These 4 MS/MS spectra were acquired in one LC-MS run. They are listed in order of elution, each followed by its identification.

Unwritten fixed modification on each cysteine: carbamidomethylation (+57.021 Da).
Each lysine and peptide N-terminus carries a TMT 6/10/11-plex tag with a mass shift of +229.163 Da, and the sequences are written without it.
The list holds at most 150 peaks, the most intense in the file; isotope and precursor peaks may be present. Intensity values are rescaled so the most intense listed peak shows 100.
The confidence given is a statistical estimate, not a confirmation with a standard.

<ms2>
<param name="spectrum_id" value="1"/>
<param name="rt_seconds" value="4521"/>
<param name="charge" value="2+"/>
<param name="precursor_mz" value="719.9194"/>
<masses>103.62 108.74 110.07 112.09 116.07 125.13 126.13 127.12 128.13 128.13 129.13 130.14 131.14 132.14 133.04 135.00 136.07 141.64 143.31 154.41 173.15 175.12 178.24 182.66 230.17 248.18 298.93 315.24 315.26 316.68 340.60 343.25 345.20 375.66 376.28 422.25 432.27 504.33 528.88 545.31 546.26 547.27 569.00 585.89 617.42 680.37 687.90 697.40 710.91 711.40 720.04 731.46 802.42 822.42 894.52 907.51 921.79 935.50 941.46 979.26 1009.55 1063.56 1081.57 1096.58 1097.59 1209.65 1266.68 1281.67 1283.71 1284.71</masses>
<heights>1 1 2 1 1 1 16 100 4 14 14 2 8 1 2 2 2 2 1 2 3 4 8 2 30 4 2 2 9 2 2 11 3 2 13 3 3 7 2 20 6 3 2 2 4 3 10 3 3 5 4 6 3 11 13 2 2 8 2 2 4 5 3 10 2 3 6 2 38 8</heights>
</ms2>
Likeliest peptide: LSDYNIQK (99%)
Modifications: only the fixed ones
Intensity explained: 66%
Fragment assignments:
* 126.13 = tag reporter
* 127.12 = tag reporter
* 128.13 = tag reporter
* 128.13 = tag reporter
* 129.13 = tag reporter
* 130.14 = tag reporter
* 131.14 = tag reporter
* 132.14 = tag reporter isotope
* 136.07 = Y immonium
* 230.17 = cleaved tag
* 315.26 = a1
* 343.25 = b1
* 376.28 = y1
* 504.33 = y2
* 545.31 = b3
* 617.42 = y3
* 710.91 = parent-H2O++
* 711.40 = parent-NH3++
* 731.46 = y4
* 822.42 = b5
* 894.52 = y5
* 907.51 = a6
* 935.50 = b6
* 1009.55 = y6
* 1063.56 = b7
* 1096.58 = y7
* 1097.59 = y7 isotope

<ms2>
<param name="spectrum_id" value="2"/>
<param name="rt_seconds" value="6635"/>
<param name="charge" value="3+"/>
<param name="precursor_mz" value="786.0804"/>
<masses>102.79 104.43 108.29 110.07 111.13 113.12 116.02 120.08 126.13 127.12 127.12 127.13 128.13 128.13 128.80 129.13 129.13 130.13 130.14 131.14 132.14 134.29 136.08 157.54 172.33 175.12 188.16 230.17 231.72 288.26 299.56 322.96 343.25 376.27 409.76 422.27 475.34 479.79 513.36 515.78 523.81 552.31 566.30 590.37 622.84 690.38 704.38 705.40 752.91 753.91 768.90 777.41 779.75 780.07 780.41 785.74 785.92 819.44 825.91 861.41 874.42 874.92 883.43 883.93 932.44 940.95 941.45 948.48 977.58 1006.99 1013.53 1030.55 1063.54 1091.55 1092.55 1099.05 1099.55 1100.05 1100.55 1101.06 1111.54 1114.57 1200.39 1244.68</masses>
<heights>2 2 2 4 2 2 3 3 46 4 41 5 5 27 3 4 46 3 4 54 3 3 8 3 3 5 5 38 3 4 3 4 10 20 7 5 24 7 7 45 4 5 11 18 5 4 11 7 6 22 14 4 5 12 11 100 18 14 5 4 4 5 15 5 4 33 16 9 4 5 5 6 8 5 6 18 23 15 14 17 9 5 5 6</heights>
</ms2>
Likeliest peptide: LGLMRDDTIYENDDVK with an M+1 precursor (99%)
Modifications: only the fixed ones
Intensity explained: 74%
Organism: Felis catus
Fragment assignments:
* 126.13 = tag reporter
* 127.12 = tag reporter
* 127.12 = tag reporter
* 127.13 = tag reporter
* 128.13 = tag reporter
* 128.13 = tag reporter
* 129.13 = tag reporter
* 129.13 = tag reporter
* 130.13 = tag reporter
* 130.14 = tag reporter
* 131.14 = tag reporter
* 132.14 = tag reporter isotope
* 136.08 = Y immonium
* 230.17 = cleaved tag
* 343.25 = b1
* 376.27 = y1
* 475.34 = y2
* 513.36 = b3
* 515.78 = b7++
* 566.30 = b8++
* 590.37 = y3
* 622.84 = b9++
* 704.38 = b10++
* 705.40 = y4
* 768.90 = b11++
* 779.75 = parent-H2O+++
* 780.07 = parent-NH3+++
* 780.41 = parent-NH3+++ isotope
* 785.74 = parent+++
* 819.44 = y5
* 825.91 = b12++
* 874.42 = b13-H2O++
* 874.92 = b13-NH3++
* 883.43 = b13++
* 883.93 = b13++ isotope
* 932.44 = b14-NH3++
* 940.95 = b14++
* 941.45 = b14++ isotope
* 948.48 = y6
* 1006.99 = y15++
* 1013.53 = b7-NH3
* 1030.55 = b7
* 1111.54 = y7
* 1114.57 = b8-NH3
* 1244.68 = b9

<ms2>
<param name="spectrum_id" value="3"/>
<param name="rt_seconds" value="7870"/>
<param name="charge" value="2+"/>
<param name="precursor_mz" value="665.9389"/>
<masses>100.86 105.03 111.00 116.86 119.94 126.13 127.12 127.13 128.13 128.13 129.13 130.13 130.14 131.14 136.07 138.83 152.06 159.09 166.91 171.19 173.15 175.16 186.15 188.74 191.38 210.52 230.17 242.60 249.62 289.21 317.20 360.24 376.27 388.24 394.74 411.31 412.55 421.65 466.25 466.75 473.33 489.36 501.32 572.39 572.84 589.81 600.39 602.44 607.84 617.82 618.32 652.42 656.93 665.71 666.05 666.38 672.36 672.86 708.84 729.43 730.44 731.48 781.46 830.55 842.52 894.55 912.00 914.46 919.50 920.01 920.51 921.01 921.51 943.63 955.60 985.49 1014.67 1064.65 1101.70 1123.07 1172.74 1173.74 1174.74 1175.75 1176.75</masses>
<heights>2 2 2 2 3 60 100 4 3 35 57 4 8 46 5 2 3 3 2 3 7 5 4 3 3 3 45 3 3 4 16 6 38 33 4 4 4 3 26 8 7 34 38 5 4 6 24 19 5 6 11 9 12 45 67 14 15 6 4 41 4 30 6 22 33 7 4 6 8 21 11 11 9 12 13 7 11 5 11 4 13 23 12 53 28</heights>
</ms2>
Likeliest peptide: SALVELLK (99%)
Modifications: only the fixed ones
Intensity explained: 59%
Organism: Felis catus
Fragment assignments:
* 126.13 = tag reporter
* 127.12 = tag reporter
* 127.13 = tag reporter
* 128.13 = tag reporter
* 128.13 = tag reporter
* 129.13 = tag reporter
* 130.13 = tag reporter
* 130.14 = tag reporter
* 131.14 = tag reporter
* 230.17 = cleaved tag
* 289.21 = a1
* 317.20 = b1
* 360.24 = a2
* 376.27 = y1
* 388.24 = b2
* 473.33 = a3
* 489.36 = y2
* 501.32 = b3
* 572.39 = a4
* 600.39 = b4
* 602.44 = y3
* 656.93 = parent-H2O++
* 729.43 = b5
* 730.44 = b5 isotope
* 731.48 = y4
* 830.55 = y5
* 842.52 = b6
* 943.63 = y6
* 955.60 = b7
* 1014.67 = y7

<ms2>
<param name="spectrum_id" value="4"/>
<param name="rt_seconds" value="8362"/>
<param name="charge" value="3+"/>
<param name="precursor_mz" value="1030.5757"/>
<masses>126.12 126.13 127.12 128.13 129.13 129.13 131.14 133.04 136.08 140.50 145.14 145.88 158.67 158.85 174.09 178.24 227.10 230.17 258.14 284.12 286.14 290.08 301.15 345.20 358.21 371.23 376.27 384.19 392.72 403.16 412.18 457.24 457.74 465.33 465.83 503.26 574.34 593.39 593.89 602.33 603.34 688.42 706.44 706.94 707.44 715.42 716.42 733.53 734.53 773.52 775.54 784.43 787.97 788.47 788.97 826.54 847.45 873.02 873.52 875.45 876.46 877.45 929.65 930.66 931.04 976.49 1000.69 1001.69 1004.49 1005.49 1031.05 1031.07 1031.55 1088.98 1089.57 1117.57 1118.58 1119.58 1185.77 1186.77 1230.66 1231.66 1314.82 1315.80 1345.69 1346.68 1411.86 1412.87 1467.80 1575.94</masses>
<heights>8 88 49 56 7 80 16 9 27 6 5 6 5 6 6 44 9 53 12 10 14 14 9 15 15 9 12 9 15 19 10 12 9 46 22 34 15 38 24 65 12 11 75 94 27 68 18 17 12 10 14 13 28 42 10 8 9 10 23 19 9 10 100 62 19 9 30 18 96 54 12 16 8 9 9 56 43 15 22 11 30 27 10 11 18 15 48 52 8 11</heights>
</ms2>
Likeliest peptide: DGTVLCELIN(+0.98)GLYPEGQAPVKK (99%)
Modifications: deamidation on N10
Intensity explained: 86%
Organism: Felis catus
Fragment assignments:
* 126.12 = tag reporter
* 126.13 = tag reporter
* 127.12 = tag reporter
* 128.13 = tag reporter
* 129.13 = tag reporter
* 129.13 = tag reporter
* 131.14 = tag reporter
* 133.04 = C(cam) immonium
* 136.08 = Y immonium
* 227.10 = internal PE
* 230.17 = cleaved tag
* 258.14 = internal GTV
* 284.12 = internal PEG
* 286.14 = internal IN(+0.98)G
* 290.08 = internal CE
* 345.20 = b1
* 371.23 = internal GTVL
* 376.27 = y1
* 403.16 = internal LCE
* 412.18 = internal PEGQ
* 465.33 = y4++
* 465.83 = y4++ isotope
* 503.26 = b3
* 574.34 = a4
* 593.39 = y7++
* 593.89 = y7++ isotope
* 602.33 = b4
* 603.34 = b4 isotope
* 706.44 = y9++
* 706.94 = y9++ isotope
* 707.44 = y9++ 2nd isotope
* 715.42 = b5
* 716.42 = b5 isotope
* 733.53 = y2
* 734.53 = y2 isotope
* 787.97 = y10++
* 788.47 = y10++ isotope
* 788.97 = y10++ 2nd isotope
* 847.45 = a6
* 873.02 = y12++
* 875.45 = b6
* 876.46 = b6 isotope
* 929.65 = y4
* 930.66 = y4 isotope
* 976.49 = a7
* 1000.69 = y5
* 1001.69 = y5 isotope
* 1004.49 = b7
* 1005.49 = b7 isotope
* 1089.57 = a8
* 1117.57 = b8
* 1118.58 = b8 isotope
* 1119.58 = b8 2nd isotope
* 1185.77 = y7
* 1186.77 = y7 isotope
* 1230.66 = b9
* 1231.66 = b9 isotope
* 1314.82 = y8
* 1315.80 = y8 isotope
* 1345.69 = b10
* 1346.68 = b10 isotope
* 1411.86 = y9
* 1412.87 = y9 isotope

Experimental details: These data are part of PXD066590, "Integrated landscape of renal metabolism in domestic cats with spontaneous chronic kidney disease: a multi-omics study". Biological source: Felis catus. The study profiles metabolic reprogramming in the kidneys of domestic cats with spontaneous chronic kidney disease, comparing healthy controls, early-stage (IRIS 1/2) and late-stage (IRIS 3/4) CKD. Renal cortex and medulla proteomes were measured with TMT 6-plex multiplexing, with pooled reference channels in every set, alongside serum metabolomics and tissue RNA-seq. Experimental condition: material: kidney cortex. Enzyme: trypsin. The data come from Orbitrap Fusion Lumos.